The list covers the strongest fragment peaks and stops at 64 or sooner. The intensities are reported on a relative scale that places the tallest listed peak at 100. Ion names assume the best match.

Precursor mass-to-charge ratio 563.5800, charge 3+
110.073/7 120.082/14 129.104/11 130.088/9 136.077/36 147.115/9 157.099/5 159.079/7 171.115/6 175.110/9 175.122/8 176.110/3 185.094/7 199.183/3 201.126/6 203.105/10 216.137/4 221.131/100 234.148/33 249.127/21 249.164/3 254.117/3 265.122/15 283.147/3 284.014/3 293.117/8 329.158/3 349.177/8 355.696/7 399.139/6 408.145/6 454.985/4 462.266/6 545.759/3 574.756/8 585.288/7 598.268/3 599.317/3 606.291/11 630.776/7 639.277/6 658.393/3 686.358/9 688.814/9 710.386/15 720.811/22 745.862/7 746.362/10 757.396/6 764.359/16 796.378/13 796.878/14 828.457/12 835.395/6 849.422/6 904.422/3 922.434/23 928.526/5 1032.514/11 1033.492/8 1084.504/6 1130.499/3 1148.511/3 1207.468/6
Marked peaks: [(147.12, "y1"), (234.15, "y2"), (349.18, "y3"), (462.27, "y4"), (599.32, "y5"), (686.36, "y6"), (757.40, "y7"), (1148.51, "y10"), (574.76, "y10²⁺"), (639.28, "y11²⁺"), (720.81, "y12²⁺"), (249.13, "b2"), (129.10, "y1-H2O"), (130.09, "y1-NH3"), (216.14, "y2-H2O"), (1084.50, "y10-CH4SO"), (1130.50, "y10-H2O"), (688.81, "y12-CH4SO²⁺"), (221.13, "a2"), (159.08, "int. AS"), (265.12, "int. YE-CO"), (293.12, "int. YE"), (408.15, "int. YED"), (110.07, "imm. H"), (120.08, "imm. F"), (136.08, "imm. Y")]
Ranked matches:
1) TFYEDEM(+15.99)ASHLDSK | 99%
Formula: C72H105N17O28S
Calculated monoisotopic mass: 1687.7036 Da
Matched intensity: 57%
Bond coverage: 10 of 13
From protein: A-kinase anchor protein 8-like (AKAP8L, Q9ULX6)
Protein positions: 398-411
Taxon: Homo sapiens
Order not fixed by the main ion series: T1-F2, D5-M7

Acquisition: The sample was obtained from Homo sapiens. Proteolytic enzyme: trypsin. Method used for fragmentation: HCD.